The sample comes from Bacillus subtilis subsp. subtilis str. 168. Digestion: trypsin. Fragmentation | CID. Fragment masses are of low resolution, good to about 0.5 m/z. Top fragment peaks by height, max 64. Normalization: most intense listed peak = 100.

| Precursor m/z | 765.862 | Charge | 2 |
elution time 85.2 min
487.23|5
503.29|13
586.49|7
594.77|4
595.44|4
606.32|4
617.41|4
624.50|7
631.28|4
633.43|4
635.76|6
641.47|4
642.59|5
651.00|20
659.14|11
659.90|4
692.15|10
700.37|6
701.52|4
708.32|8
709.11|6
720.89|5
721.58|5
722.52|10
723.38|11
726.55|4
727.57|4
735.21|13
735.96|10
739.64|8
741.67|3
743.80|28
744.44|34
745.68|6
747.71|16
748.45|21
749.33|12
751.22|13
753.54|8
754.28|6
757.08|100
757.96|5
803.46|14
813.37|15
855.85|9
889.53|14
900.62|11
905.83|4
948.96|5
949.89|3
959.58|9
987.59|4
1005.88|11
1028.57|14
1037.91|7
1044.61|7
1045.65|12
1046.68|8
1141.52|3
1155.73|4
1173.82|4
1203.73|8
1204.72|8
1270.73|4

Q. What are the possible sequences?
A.
1. (+43.01)-WQEGSSPNVLENK (90%)

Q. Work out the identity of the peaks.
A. 487.23 -> b3 | 503.29 -> y4 | 631.28 -> b5 | 700.37 -> b6-H2O | 757.08 -> precursor-H2O++ | 813.37 -> y7 | 900.62 -> y8 | 987.59 -> y9 | 1028.57 -> b9 | 1044.61 -> y10 | 1141.52 -> b10 | 1155.73 -> y11-H2O | 1270.73 -> b11

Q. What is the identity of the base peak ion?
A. Ion precursor-H2O++ is the peak at m/z 757.08: the whole peptide after loss of water.

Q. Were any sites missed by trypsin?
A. No.

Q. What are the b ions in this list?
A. b3, b5, b9, b10 and b11.